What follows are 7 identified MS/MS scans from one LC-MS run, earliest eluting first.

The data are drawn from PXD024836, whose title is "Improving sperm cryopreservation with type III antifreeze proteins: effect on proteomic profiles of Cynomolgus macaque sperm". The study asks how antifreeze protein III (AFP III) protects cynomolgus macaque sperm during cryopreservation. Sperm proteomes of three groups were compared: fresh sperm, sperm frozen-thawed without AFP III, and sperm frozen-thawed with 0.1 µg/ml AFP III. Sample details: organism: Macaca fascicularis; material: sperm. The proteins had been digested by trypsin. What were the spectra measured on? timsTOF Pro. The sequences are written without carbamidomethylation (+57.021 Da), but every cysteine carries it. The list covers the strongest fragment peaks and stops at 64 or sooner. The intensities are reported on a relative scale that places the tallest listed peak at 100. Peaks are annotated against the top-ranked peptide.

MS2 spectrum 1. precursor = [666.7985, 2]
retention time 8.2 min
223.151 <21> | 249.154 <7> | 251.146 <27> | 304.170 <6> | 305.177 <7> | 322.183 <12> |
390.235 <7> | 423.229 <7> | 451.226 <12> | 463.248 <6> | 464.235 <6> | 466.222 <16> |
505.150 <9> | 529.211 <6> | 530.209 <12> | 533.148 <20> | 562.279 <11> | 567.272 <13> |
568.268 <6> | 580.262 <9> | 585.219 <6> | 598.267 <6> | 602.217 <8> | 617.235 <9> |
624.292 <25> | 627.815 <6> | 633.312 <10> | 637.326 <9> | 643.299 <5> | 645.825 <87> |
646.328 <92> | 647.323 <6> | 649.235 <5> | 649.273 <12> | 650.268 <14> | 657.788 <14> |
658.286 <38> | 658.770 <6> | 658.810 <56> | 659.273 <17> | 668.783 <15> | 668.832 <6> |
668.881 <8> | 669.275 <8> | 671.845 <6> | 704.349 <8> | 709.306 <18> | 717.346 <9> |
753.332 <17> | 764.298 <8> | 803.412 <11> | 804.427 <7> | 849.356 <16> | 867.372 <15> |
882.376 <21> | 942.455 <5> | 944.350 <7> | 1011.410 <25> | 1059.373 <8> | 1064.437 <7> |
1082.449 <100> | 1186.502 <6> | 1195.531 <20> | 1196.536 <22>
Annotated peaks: a2 (223.151), b2 (251.146), b3-18 (304.170), b3 (322.183), a4 (423.229), b4 (451.226), y4 (466.222), y5 (567.272), b5 (580.262), y11^2 (598.267), y6 (624.292), parent-18^2 (657.788), parent-17^2 (658.286), b6 (709.306), y7 (753.332), b8-18 (849.356), b8 (867.372), y8 (882.376), y9 (1011.410), y10-18 (1064.437), y10 (1082.449), b11 (1186.502), y11 (1195.531), y11 M+1 (1196.536)
Match: HLAEEEGTFGDK (0.99)
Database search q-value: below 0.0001

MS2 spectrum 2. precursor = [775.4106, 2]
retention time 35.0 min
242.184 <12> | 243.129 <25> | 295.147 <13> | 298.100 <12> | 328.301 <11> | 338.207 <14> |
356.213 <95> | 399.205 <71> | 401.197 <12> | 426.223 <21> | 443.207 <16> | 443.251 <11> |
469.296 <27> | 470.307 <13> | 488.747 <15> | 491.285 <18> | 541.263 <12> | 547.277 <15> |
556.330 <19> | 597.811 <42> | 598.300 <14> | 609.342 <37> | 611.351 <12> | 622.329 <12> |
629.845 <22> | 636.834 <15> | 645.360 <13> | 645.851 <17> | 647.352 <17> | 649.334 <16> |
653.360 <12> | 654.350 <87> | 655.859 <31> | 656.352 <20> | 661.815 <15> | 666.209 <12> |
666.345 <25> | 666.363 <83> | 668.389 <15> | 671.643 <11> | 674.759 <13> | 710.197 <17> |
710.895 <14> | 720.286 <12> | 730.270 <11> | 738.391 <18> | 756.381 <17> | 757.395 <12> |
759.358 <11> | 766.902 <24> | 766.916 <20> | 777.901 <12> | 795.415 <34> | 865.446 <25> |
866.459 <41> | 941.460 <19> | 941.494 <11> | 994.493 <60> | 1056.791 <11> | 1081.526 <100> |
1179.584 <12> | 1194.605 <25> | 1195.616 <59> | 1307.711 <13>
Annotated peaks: b2 (243.129), y2-17 (295.147), b3-18 (338.207), b3 (356.213), y3 (399.205), internal LSEA (401.197), b4 (469.296), y9-18^2 (488.747), y10^2 (541.263), b5 (556.330), y11^2 (597.811), y5 (609.342), y12-17^2 (645.851), y6-17 (649.334), y12^2 (654.350), y6 (666.363), y13^2 (710.895), b7-18 (738.391), parent-17^2 (766.902), y8 (865.446), b8-18 (866.459), b9 (941.494), y9 (994.493), y10 (1081.526), y11 (1194.605), y12 (1307.711)
Match: ELLLSEAQGPLSHR (0.99)
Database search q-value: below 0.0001

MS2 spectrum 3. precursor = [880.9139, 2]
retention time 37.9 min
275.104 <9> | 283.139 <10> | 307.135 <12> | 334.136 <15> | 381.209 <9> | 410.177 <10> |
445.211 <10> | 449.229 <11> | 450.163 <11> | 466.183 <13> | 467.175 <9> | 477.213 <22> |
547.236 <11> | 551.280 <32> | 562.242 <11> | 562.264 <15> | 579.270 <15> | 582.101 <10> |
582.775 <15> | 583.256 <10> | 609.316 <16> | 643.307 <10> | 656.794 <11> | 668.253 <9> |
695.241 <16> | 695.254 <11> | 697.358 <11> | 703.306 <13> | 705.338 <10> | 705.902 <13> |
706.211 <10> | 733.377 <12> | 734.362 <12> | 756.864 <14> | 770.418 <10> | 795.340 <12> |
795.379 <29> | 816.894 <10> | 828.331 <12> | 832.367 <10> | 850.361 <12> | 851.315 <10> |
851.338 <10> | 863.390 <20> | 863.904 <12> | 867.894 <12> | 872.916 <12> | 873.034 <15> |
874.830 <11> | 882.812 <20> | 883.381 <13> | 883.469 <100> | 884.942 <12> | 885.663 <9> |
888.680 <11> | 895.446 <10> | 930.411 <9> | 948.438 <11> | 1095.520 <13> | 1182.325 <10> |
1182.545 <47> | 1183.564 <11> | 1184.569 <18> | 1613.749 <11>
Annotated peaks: b3-18 (334.136), y3 (381.209), b4 (466.183), b5-17 (562.242), b5 (579.270), y11-18^2 (582.775), y5 (609.316), y13^2 (705.338), y7 (795.379), b9-18 (948.438), y10 (1095.520), y11 (1182.545)
Match: YSTNISSNVGEEVFSK (0.90)
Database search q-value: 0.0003

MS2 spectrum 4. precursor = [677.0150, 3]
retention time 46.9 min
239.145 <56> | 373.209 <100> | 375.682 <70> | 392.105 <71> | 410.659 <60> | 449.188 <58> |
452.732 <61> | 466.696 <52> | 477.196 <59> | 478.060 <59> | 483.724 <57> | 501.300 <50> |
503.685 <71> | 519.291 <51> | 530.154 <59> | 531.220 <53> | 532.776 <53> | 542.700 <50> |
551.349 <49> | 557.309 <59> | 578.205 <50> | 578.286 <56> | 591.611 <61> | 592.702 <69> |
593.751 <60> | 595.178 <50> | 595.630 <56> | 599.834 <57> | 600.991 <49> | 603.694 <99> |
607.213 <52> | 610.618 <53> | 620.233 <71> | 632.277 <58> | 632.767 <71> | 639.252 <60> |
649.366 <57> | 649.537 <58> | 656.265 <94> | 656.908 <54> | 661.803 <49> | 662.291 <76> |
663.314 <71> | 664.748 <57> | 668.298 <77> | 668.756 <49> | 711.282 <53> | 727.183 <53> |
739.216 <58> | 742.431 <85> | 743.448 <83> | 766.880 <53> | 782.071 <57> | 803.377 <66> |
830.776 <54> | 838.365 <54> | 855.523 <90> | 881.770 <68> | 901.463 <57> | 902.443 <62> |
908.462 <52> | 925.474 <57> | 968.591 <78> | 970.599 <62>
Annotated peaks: y3 (373.209), y4 (501.300), y11^2 (649.366), y6 (742.431), y7 (855.523), y15^2 (901.463), y8 (968.591)
Match: VQM[Oxidation]EDIAEELLLQKPEK (0.90)
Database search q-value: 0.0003

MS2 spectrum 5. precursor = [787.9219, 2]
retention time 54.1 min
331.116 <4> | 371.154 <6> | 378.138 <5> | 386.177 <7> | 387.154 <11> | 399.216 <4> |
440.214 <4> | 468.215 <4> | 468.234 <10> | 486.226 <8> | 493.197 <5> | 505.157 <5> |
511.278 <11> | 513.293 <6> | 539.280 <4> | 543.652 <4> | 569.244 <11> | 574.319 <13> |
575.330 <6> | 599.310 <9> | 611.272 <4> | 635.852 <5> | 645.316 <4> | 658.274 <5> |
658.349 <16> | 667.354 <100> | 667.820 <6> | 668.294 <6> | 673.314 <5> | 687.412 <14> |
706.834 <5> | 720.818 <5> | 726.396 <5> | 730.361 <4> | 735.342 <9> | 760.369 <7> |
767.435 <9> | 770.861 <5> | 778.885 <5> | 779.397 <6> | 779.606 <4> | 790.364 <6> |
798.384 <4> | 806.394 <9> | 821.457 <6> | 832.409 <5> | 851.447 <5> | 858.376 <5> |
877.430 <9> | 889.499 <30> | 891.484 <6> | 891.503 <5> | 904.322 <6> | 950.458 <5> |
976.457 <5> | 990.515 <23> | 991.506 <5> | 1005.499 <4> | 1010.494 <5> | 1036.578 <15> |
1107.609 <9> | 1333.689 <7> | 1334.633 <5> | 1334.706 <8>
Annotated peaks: b6 (539.280), y5 (574.319), y12-18^2 (658.349), y12^2 (667.354), y6 (687.412), y8 (889.499), y9 (1036.578), y10 (1107.609), y12 (1333.689)
Match: AGIPEAFTTLGTIQR (0.90)
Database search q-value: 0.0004

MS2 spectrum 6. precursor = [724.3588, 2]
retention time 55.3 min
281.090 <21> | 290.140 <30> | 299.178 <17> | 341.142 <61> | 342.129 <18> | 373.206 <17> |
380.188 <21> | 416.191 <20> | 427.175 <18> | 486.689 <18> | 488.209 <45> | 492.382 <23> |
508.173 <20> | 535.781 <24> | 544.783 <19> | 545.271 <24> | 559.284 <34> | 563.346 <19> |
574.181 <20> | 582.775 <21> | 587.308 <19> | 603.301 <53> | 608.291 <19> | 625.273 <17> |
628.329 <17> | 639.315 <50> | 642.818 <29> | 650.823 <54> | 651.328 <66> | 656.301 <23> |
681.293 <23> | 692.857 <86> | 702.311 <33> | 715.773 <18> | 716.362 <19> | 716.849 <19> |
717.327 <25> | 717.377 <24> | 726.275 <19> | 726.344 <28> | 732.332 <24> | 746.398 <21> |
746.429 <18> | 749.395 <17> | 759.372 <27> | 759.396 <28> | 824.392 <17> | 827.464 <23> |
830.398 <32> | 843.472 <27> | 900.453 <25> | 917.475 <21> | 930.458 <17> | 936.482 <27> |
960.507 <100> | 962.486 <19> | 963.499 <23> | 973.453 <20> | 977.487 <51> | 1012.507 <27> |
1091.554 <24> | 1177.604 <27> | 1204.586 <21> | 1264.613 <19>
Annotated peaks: y2 (290.140), internal PDQ (341.142), b4 (488.209), y9-18^2 (535.781), y9^2 (544.783), y5 (603.301), y11^2 (650.823), y11^2 M+1 (651.328), b6 (732.332), y8 (960.507), b9-17 (1012.507)
Match: FPDQPFIALEDR (0.99)
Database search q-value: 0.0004

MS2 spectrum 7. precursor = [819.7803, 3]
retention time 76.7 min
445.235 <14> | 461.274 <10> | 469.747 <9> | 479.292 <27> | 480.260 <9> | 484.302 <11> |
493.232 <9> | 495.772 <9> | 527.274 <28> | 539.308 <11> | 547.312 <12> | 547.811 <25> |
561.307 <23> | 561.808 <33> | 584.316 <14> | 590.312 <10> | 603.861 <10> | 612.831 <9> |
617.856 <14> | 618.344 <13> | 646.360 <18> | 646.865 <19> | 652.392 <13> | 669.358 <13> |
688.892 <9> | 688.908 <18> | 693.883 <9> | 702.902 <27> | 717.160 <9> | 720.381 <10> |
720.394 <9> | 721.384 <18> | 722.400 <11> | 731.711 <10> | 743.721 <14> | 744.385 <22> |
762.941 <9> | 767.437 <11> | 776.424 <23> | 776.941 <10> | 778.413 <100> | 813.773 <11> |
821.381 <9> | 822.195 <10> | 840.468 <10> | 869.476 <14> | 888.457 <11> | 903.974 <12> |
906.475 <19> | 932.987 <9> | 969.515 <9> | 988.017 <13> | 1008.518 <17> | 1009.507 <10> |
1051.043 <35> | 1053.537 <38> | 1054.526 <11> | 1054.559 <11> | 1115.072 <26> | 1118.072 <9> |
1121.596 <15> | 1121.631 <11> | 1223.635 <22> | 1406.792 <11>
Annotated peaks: y8-17^2 (445.235), y4 (479.292), b4 (484.302), b10-18^2 (495.772), y9^2 (527.274), b11^2 (561.307), b12^2 (617.856), b13^2 (646.360), b13^2 M+1 (646.865), b6 (652.392), b14-18^2 (693.883), b14^2 (702.902), y6 (721.384), b15-18^2 (767.437), b15^2 (776.424), y7 (778.413), parent-18^3 (813.773), b16^2 (840.468), y8 (906.475), b18^2 (932.987), b10 (1008.518), y9 (1053.537), b11 (1121.631), y11 (1223.635)
Match: LIKEPAPDSGLLGLFQGQNPLLH (0.90)
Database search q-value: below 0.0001